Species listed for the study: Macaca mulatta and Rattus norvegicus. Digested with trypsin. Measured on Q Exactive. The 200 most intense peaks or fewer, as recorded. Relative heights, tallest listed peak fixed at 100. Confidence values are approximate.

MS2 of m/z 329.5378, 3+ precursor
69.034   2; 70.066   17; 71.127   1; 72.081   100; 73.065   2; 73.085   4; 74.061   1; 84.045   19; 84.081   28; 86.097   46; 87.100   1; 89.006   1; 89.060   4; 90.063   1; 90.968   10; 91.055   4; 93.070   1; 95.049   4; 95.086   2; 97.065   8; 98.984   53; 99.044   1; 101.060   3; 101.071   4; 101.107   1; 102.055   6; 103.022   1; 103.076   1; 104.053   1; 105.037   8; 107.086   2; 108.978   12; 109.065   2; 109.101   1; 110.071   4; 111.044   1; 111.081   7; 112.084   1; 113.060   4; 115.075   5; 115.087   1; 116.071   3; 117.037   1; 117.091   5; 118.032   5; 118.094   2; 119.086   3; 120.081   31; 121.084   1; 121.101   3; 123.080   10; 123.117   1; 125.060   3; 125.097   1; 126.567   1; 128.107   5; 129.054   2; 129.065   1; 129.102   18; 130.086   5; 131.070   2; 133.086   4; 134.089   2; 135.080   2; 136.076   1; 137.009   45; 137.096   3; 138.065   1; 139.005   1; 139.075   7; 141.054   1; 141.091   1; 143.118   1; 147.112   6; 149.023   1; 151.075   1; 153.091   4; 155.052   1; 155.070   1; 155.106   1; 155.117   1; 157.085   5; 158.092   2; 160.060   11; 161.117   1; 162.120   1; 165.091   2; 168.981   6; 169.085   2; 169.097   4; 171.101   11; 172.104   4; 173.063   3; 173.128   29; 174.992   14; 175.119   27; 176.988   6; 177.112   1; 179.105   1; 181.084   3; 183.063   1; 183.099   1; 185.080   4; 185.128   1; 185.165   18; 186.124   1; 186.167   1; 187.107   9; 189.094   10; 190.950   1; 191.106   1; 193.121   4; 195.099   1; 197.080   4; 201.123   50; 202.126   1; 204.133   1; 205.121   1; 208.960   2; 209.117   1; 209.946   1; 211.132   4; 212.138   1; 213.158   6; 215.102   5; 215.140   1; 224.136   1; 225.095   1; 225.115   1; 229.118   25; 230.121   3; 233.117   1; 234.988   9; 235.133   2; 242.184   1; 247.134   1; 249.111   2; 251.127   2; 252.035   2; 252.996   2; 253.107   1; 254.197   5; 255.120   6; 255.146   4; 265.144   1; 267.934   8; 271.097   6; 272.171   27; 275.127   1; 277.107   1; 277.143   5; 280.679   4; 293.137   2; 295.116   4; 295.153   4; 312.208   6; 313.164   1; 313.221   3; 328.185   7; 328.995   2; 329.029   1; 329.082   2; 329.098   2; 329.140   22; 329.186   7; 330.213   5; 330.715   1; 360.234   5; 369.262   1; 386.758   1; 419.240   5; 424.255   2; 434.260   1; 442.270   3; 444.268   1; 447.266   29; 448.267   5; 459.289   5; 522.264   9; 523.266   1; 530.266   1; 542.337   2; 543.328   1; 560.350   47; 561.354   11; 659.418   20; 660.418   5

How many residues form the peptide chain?
9 residues.

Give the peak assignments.
  175.119 y_1
  360.234 y_3
  447.266 y_4
  224.136 y_4++
  560.350 y_5
  280.679 y_5++
  659.418 y_6
  386.758 y_7++
  444.268 y_8++
  215.102 b_2
  158.092 y_1-NH3
  542.337 y_5-H2O
  543.328 y_5-NH3
  187.107 a_2
  328.185 int(DLV)
  72.081 V immonium
  84.081 K-NH3 immonium
  86.097 L/I immonium
  101.107 K immonium
  73.085 V immonium M+1
  87.100 L/I immonium M+1
  448.267 y_4 M+1
  561.354 y_5 M+1
  660.418 y_6 M+1

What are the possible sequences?
VDLVLSGKR, probability 99%